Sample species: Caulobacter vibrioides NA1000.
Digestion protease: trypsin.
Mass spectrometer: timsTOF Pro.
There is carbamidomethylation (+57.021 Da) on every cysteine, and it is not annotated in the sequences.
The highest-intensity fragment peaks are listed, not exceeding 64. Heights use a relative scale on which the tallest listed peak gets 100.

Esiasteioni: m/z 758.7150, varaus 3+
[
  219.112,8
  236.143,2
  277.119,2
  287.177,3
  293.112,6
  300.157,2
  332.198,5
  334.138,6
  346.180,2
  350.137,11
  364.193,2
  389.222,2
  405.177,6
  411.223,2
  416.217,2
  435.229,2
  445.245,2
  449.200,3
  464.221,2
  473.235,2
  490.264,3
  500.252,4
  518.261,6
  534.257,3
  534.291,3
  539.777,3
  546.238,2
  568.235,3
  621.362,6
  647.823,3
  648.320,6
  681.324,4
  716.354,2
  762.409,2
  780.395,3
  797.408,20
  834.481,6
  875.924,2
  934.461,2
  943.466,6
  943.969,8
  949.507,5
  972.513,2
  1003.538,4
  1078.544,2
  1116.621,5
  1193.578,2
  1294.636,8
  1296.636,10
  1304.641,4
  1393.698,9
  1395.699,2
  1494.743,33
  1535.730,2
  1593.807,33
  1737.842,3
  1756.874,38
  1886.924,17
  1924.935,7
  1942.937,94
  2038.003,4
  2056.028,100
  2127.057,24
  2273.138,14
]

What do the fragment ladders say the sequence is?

The precursor at m/z 758.7150 with charge 3+ has a neutral mass of 2273.123 Da.

The y series goes from the C-terminus, and its starting value is water plus a proton (19.018):
y? 411.223: +392.205 = an unresolved gap
y? 621.362: +210.139 = maybe L/I + P; order not shown
y? 834.481: +213.119 = maybe G + R, or N + V; order not shown
y? 949.507: +115.026 = D
y? 1078.544: +129.037 = E
y? 1193.578: +115.034 = D
y? 1294.636: +101.058 = T
y? 1393.698: +99.062 = V
y? 1494.743: +101.045 = T
y? 1593.807: +99.064 = V
y? 1756.874: +163.067 = Y
y? 1942.937: +186.063 = maybe W, or A + D, or E + G; order not shown
y? 2056.028: +113.091 = L/I
y? 2127.057: +71.029 = A
Last y ion to whole peptide (MH+): 147.07 = F

b ladder, read from the N-terminal end, beginning with a proton (1.007):
b2 219.112: +218.105 = maybe A + F; order not shown
b3 332.198: +113.086 = L/I
b4 389.222: +57.024 = G
b5 518.261: +129.039 = E
b6 681.324: +163.063 = Y
b7 780.395: +99.071 = V

Sequence with mass gaps: FALGEYVTVTDED<213.119><210.139><392.205>. L = Leu or Ile.

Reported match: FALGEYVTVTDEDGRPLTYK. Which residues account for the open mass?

213.119 Da is GR, whose residues add up to 213.123.
210.139 Da is PL, whose residues add up to 210.137.
392.205 Da is TYK, whose residues add up to 392.206.
The whole peptide comes to 2273.122 Da, against 2273.123 measured.

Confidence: secure
Interpreted peaks: [(411.22, "y3"), (621.36, "y5"), (834.48, "y7"), (949.51, "y8"), (1078.54, "y9"), (539.78, "y9++"), (1193.58, "y10"), (1294.64, "y11"), (647.82, "y11++"), (1393.70, "y12"), (1494.74, "y13"), (1593.81, "y14"), (797.41, "y14++"), (1756.87, "y15"), (943.47, "y16++"), (1942.94, "y17"), (648.32, "y17+++"), (2056.03, "y18"), (2127.06, "y19"), (219.11, "b2"), (332.20, "b3"), (389.22, "b4"), (518.26, "b5"), (681.32, "b6"), (780.40, "b7"), (875.92, "b16++"), (934.46, "y16-H2O++"), (1924.94, "y17-H2O"), (2038.00, "y18-H2O"), (500.25, "b5-H2O"), (490.26, "a5"), (293.11, "internal-EY"), (300.16, "internal-LGE"), (350.14, "internal-GEY"), (449.20, "internal-GEYV"), (943.97, "y16++ 13C")]